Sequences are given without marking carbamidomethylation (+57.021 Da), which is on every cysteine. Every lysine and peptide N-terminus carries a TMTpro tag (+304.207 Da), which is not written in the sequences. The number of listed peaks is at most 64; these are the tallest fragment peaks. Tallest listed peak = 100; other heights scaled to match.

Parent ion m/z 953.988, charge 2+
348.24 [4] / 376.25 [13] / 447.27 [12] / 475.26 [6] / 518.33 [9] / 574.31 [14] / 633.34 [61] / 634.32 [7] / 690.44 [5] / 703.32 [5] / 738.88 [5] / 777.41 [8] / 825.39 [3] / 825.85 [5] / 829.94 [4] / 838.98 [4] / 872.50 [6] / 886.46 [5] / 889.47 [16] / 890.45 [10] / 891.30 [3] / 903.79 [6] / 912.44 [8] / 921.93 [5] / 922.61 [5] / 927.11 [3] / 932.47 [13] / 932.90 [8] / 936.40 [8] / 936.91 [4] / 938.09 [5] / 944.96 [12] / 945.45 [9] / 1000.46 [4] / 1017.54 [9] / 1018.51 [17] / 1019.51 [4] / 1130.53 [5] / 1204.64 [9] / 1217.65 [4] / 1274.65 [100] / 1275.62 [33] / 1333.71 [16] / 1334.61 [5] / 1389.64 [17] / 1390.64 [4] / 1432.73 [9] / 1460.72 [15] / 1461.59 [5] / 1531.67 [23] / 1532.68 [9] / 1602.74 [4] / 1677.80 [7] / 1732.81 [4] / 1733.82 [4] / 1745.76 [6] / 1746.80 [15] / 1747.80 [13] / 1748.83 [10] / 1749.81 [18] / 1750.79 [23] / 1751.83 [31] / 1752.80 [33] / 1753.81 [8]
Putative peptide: AAADGSLQWEVGGWR
Probability correct: 99%
Alternative assignments: nothing close
Mods: only the fixed ones | Calculated mass: 1905.9658 Da | Backbone bonds with an ion: 12 of 14 | Protein match: RUS family member 1 (RUSF1, Q96GQ5) | Taxon: Homo sapiens | Neutral mass: 1905.961 Da | Stretches of unproven order: G12-W14
Peak assignments:
348.24: a(1)
376.25: b(1)
447.27: b(2)
475.26: y(4)
518.33: b(3)
574.31: y(5)
633.34: b(4)
634.32: b(4) 13C
690.44: b(5)
703.32: y(6)
777.41: b(6)
872.50: b(7)-H2O
889.47: y(7)
944.96: p-H2O^2
1017.54: y(8)
1018.51: b(8)
1019.51: b(8) 13C
1130.53: y(9)
1204.64: b(9)
1217.65: y(10)
1274.65: y(11)
1275.62: y(11) 13C
1333.71: b(10)
1334.61: b(10) 13C
1389.64: y(12)
1390.64: y(12) 13C
1432.73: b(11)
1460.72: y(13)
1461.59: y(13) 13C
1531.67: y(14)
1532.68: y(14) 13C
1732.81: b(14)
1733.82: b(14) 13C

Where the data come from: Source organism: Homo sapiens. The sample: strain: Ramos; material: cells; extract: streptavidin enrichment of probe-labelled proteins (protein-directed ABPP); method: TMT multiplex, MS3, Orbitrap; multiplexed conditions: DMSO or competitors FWG-1A, FWG-1B, FWG-2A, FWG-2B (50 µM, 3 h) followed by alkyne probes FWG-3A, FWG-3B, FWG-4A, FWG-4B (10 µM, 1 h); fraction: 07. The proteins were cleaved with trypsin. Peptide fragmentation: CID. MS2 resolution: low (0.5 m/z tolerance).